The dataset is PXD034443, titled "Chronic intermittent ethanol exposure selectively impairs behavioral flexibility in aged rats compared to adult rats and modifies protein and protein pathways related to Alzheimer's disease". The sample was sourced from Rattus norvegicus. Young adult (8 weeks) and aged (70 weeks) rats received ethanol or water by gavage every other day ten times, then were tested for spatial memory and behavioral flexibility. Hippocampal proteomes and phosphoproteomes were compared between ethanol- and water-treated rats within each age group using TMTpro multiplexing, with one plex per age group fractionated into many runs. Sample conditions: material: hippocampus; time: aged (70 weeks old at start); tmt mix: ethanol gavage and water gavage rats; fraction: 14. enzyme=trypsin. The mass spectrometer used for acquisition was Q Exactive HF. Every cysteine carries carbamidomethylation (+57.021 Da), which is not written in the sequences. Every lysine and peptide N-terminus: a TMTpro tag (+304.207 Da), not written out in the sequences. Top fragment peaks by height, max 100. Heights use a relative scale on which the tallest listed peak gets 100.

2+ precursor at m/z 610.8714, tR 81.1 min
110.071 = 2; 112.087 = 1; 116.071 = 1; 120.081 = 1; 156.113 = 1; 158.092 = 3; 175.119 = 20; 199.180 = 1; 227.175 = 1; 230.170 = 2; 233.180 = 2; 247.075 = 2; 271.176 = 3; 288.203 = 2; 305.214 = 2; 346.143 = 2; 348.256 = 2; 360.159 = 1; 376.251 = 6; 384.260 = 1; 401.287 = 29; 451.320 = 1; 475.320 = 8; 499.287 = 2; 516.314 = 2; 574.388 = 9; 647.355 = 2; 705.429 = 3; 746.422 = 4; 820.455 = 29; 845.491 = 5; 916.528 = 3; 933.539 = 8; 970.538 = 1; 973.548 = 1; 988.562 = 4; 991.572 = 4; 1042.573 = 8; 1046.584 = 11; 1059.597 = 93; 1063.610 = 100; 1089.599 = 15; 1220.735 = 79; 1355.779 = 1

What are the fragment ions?
- 175.119: y1+ +R
- 288.203: y2+ +L
- 401.287: y3+ +L
- 516.314: y4+ +D
- 647.355: y5+ +M
- 746.422: y6+ +V
- 845.491: y7+ +V
- 376.251: b1+ +A
- 475.320: b2+ +V
- 574.388: b3+ +V
- 705.429: b4+ +M
- 820.455: b5+ +D
- 933.539: b6+ +L
- 158.092: y1-NH3+
- 271.176: y2-NH3+
- 384.260: y3-NH3+
- 499.287: y4-NH3+
- 348.256: a1+
- 1220.735: p+
- 346.143: internal VMD
- 360.159: internal MDL
- 112.087: imm. R-NH3
- 305.214: whole tag

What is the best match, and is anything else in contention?
  AVVMDLLR 99%

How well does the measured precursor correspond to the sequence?
Against the calculated m/z of 610.8714, the error is -0.1 ppm.

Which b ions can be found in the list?
b1, b2, b3, b4, b5 and b6.